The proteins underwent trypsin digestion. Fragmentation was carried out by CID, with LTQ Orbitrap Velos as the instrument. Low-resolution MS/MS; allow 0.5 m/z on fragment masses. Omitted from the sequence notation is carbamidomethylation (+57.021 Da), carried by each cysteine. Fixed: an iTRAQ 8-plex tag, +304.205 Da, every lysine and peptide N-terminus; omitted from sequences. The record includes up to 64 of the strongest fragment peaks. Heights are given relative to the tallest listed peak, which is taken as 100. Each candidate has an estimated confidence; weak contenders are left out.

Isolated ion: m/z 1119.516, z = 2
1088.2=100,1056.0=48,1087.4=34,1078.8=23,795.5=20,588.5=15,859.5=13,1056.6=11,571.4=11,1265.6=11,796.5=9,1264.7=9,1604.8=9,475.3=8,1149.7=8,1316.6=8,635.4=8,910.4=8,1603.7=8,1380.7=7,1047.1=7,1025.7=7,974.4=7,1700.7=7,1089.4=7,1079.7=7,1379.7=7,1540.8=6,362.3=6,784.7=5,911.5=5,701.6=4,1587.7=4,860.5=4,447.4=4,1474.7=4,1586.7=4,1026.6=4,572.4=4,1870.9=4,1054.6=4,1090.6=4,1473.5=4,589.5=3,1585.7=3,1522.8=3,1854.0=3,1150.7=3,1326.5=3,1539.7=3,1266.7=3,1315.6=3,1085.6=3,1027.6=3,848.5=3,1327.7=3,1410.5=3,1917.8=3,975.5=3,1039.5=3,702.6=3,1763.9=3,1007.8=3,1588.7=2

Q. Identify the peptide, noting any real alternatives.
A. GIIIM(+15.99)GEDDDSHPSEM(+15.99)R
P(correct): 0.99
Also possible: none

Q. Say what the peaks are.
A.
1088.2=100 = ?,1056.0=48 = ?,1087.4=34 = ?,1078.8=23 = ?,795.5=20 = ?,588.5=15 = b(3),859.5=13 = y(7),1056.6=11 = ?,571.4=11 = b(3)-NH3,1265.6=11 = ?,796.5=9 = ?,1264.7=9 = b(9),1604.8=9 = b(12) iso1,475.3=8 = b(2),1149.7=8 = b(8),1316.6=8 = ?,635.4=8 = y(5),910.4=8 = ?,1603.7=8 = b(12),1380.7=7 = ?,1047.1=7 = ?,1025.7=7 = ?,974.4=7 = y(8),1700.7=7 = b(13),1089.4=7 = ?,1079.7=7 = ?,1379.7=7 = b(10),1540.8=6 = ?,362.3=6 = b(1),784.7=5 = ?,911.5=5 = ?,701.6=4 = b(4),1587.7=4 = b(12)-NH3 iso1,860.5=4 = y(7) iso1,447.4=4 = a(2),1474.7=4 = ?,1586.7=4 = b(12)-NH3,1026.6=4 = ?,572.4=4 = b(3)-NH3 iso1,1870.9=4 = ?,1054.6=4 = ?,1090.6=4 = ?,1473.5=4 = ?,589.5=3 = b(3) iso1,1585.7=3 = b(12)-H2O,1522.8=3 = ?,1854.0=3 = ?,1150.7=3 = b(8) iso1,1326.5=3 = ?,1539.7=3 = ?,1266.7=3 = ?,1315.6=3 = y(11)-H2O,1085.6=3 = ?,1027.6=3 = ?,848.5=3 = b(5),1327.7=3 = ?,1410.5=3 = ?,1917.8=3 = ?,975.5=3 = y(8) iso1,1039.5=3 = ?,702.6=3 = b(4) iso1,1763.9=3 = y(15),1007.8=3 = ?,1588.7=2 = ?

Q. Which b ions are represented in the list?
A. b1, b2, b3, b4, b5, b8, b9, b10, b12 and b13.

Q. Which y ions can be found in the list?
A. y5, y7, y8 and y15.

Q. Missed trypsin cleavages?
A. Missed cleavages: none.

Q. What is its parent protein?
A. PITH domain-containing protein 1 (Pithd1, A0A8I6AJ04, Rattus norvegicus), residues 133 to 149; it is shared, with other genes numbering 1.